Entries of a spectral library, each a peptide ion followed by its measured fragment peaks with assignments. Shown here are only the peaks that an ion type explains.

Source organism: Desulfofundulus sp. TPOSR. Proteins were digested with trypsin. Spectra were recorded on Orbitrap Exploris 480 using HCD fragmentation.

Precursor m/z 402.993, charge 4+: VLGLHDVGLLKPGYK
110.072	24	immonium H
129.103	100	y1-H2O
130.087	12	y1-NH3
136.076	9	immonium Y
143.118	16	int LG-CO
147.113	15	y1
155.082	10	int PG
171.113	6	int LG
185.166	44	a2
213.160	7	b2
232.630	17	y4 2+
242.187	7	a3
253.094	11	int HD
296.678	4	y5 2+
308.173	8	int GLH
310.178	9	y2
318.146	14	int PGY
352.163	3	int HDV
353.221	4	y6 2+
367.200	12	y3
409.184	4	int HDVG
409.570	32	y11 3+
423.201	15	int GLHD
438.274	7	y8 2+
446.241	13	y4-H2O
447.264	9	y12 3+
464.252	98	y4
466.271	37	y13 3+
487.806	3	y9 2+
503.966	20	y14 3+
545.321	8	y10 2+
592.347	25	y5
604.846	4	y11-H2O 2+
607.360	4	a6
613.851	28	y11 2+
635.352	15	b6
698.904	13	y13 2+
705.431	17	y6
791.437	5	b8
875.539	13	y8
1089.630	6	y10
Chance of being right: 0.99

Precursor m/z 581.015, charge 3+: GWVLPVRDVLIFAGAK
120.082	14	immonium F
129.103	19	y1-H2O
147.114	15	y1
185.166	8	int VL-CO
213.162	7	int VL
216.115	37	a2
244.109	86	b2
275.174	12	y3
343.179	20	b3
346.208	9	y4
493.282	15	y5
496.293	11	int WVLP
643.389	73	y12 2+
699.927	61	y13 2+
749.468	100	y14 2+
923.513	8	b8
Chance of being right: 0.99

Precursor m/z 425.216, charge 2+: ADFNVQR
120.081	100	immonium F
158.093	2	y1-NH3
159.077	23	a2
175.120	24	y1
186.124	1	int NV-CO
187.072	24	b2
214.120	1	int NV
234.124	2	int FN-CO
235.109	13	int DF-CO
262.120	11	int FN
263.104	2	int DF
286.152	8	y2-NH3
303.179	24	y2
323.670	7	y5-NH3 2+
332.183	5	y5 2+
334.141	2	b3
361.188	2	int FNV
377.147	2	int DFN
385.220	3	y3-NH3
402.248	40	y3
431.161	2	b4-NH3
448.185	2	b4
499.265	17	y4-NH3
516.291	74	y4
646.332	8	y5-NH3
663.360	80	y5
760.370	2	y6-H2O
761.364	5	y6-NH3
778.387	30	y6
Chance of being right: 0.99

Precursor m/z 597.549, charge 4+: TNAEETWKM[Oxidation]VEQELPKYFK
101.071	15	immonium Q
102.055	35	immonium E
120.082	9	immonium F
129.103	33	y1-H2O
130.087	8	y1-NH3
147.114	17	y1
158.093	8	int NA-CO
159.092	14	immonium W
173.093	19	int AE-CO
186.089	9	int NA
188.104	11	a2
199.072	11	b2-NH3
201.088	23	int AE
216.099	52	b2
226.157	15	int PK
258.110	9	int EQ
270.111	7	b3-NH3
287.136	8	b3
294.183	11	y2
341.700	13	y5 2+
398.246	9	y6 2+
399.155	8	b4-NH3
457.248	16	y3
518.286	12	y8-NH3 2+
536.290	10	int PKYF
591.318	9	y9 2+
614.991	12	y14 3+
640.851	7	y10 2+
658.001	11	y15 3+
658.335	15	y15 3+ iso1
682.394	100	y5
701.021	9	y16 3+
724.696	25	y17 3+
746.415	8	y12-CH4SO 2+
778.414	16	y12 2+
795.483	18	y6
871.456	10	y13 2+
921.987	13	y14 2+
924.526	18	y7
986.501	10	y15 2+
1035.556	9	y8-NH3
1052.569	16	y8
1181.634	7	y9
Chance of being right: 0.99